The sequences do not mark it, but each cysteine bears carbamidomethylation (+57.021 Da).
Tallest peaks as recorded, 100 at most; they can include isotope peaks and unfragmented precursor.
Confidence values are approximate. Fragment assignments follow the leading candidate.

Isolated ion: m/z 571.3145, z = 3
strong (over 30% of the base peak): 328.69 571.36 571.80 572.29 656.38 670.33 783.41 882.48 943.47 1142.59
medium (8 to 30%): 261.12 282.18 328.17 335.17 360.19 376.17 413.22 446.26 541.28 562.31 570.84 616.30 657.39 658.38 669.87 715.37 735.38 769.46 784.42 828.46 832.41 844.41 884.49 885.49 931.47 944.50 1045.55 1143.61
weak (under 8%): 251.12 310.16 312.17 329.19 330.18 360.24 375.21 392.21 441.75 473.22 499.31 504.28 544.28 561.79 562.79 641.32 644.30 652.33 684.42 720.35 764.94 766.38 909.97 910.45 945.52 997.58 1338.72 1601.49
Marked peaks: 375.21 = y3 +MPK | 656.38 = y6 +PLA | 328.69 = y6 2+ | 769.46 = y7 +L | 884.49 = y8 +D | 997.58 = y9 +L | 616.30 = b6 | 715.37 = b7 +V | 828.46 = b8 +L | 943.47 = b9 +D | 783.41 = b15 2+ | 282.18 = internal-PLA | 329.19 = y6 2+ M+1 | 657.39 = y6 M+1
Best hit: VKSEDGVLDLPLAMPK
Probability correct: 90%
Could also be: none found
Elemental formula: C76H130N18O24S
Explained intensity: 27%
Bonds covered: 7 of 15
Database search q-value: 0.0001
Source protein: Ohr subfamily peroxiredoxin (BHS09_03295, A0AAE6FVK1)
Location: 24-39
Observed mass: 1710.922 Da
Order taken from the database: V1-G6, P11-A13, M14-P15
Probable co-eluting peptide: PFMPVPYVIEQTHR/3 at m/z 571.96, with 376.17 = b3 | 413.22 = y3 | 473.22 = b4 | 541.28 = y4 | 670.33 = y5 | 832.41 = b7 | 882.48 = y7 | 931.47 = b8 | 1045.55 = y8 | 1142.59 = y9 | 1338.72 = y11

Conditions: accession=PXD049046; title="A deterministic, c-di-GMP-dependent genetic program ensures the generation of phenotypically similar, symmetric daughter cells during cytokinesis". Sample organism: Myxococcus xanthus. Conditions of this sample: material: cells; treatment: biotin 100 µM and cephalexin 35 µg/ml; time: 4 h; medium: 1% CTT liquid medium; extract: streptavidin enrichment of biotinylated proteins, on-bead tryptic digest. The protease used was trypsin. Spectra were recorded on Orbitrap Exploris 480 using HCD fragmentation.